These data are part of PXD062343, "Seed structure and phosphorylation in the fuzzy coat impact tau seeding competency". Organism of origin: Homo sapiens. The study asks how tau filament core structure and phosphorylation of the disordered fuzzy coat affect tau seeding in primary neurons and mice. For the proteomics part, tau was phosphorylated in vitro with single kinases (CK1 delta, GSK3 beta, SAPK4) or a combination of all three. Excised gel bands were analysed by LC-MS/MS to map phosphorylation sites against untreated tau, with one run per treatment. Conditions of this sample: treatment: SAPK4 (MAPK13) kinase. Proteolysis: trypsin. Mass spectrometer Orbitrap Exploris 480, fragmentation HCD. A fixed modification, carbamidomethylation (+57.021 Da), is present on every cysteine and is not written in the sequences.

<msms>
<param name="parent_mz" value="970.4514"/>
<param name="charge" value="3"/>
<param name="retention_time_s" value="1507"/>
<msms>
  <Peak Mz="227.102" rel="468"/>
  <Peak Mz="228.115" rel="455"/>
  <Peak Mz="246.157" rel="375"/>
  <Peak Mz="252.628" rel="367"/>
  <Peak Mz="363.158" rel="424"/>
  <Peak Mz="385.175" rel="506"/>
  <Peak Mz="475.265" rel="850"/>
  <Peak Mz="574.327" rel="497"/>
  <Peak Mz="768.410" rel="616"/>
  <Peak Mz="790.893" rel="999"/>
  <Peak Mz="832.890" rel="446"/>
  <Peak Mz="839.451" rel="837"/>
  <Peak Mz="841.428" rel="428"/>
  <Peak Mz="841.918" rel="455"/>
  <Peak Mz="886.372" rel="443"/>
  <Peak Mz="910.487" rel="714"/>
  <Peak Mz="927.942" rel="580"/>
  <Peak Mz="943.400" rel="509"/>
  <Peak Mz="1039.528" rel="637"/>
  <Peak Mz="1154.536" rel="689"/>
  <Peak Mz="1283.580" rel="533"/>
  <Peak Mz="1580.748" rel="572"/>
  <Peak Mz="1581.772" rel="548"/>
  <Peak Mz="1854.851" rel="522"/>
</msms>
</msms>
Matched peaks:
  246.16 y2 +AR
  475.27 y4 +TQ
  574.33 y5 +V
  768.41 y7 +GH
  839.45 y8 +A
  910.49 y9 +A
  1039.53 y10 +E
  1154.54 y11 +D
  1283.58 y12 +E
  1580.75 y15 +PSL
  790.89 y15²⁺
  227.10 b2 +PE
  385.18 b4 +GT
  886.37 b9
  943.40 b10 +G
  832.89 y16-NH3²⁺
Best hit: PEGTTAEEAGIGDTPSLEDEAAGHVTQAR - secure
PTMs: none; Error: +0.0 ppm; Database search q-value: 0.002; Protein's organism: Homo sapiens; Termini: one end was not made by the enzyme; Order not fixed by the main ion series: P1-E2, G3-T4, T5-A9, I11-T14, P15-L17, G23-H24, T26-Q27, A28-R29